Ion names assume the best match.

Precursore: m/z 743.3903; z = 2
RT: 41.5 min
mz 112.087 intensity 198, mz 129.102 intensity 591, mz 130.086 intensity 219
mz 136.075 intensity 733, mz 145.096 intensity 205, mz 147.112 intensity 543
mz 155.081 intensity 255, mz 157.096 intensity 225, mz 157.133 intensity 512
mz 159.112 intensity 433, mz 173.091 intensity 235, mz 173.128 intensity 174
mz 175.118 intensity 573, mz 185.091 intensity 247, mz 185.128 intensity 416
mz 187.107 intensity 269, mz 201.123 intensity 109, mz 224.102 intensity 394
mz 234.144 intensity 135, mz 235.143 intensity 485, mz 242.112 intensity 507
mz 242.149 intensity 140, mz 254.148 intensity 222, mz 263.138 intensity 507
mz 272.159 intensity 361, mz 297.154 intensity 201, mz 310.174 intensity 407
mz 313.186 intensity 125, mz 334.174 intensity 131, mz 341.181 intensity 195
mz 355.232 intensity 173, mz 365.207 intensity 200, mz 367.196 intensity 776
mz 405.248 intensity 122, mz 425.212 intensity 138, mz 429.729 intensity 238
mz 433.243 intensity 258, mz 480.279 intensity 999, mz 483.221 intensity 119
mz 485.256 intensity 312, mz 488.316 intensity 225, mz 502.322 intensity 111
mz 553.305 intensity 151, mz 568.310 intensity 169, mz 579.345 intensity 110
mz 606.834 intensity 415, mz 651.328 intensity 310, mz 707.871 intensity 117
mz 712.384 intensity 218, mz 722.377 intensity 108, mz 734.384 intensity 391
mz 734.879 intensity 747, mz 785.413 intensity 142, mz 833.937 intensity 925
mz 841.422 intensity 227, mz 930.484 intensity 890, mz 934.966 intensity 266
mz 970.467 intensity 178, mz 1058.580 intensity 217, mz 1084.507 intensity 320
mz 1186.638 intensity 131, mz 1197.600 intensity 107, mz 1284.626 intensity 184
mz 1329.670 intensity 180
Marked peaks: {"y1": 175.12, "y6++": 365.21, "y7++": 429.73, "y11++": 651.33, "y12++": 707.87, "b2": 185.13, "b3": 272.16, "y4-NH3": 485.26, "y6-NH3": 712.38, "y7-NH3": 841.42, "y8-NH3": 970.47, "y9-NH3": 1084.51, "y10-NH3": 1197.60, "y11-NH3": 1284.63, "b3-H2O": 254.15, "a2": 157.13, "parent-H2O++": 734.38, "parent-NH3++": 734.88, "immonium R-NH3": 112.09}
Proposed sequence: ALSLNEENLGNRR (confidence 99%)
Share of listed intensity explained: 29% | Cleavages seen: 6 of 12 | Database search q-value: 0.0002 | From protein: Eukaryotic translation initiation factor 4B (EIF4B, A0A671XHA2) | Location: 155-167 | Species: Sparus aurata | Observed mass: 1484.766 Da | Order taken from the database: L4-E6, N8-R12

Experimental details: Sample organism: Sparus aurata. Sample details: material: skin mucus; treatment: hypoxia. Cleaved with trypsin. Run on Q Exactive.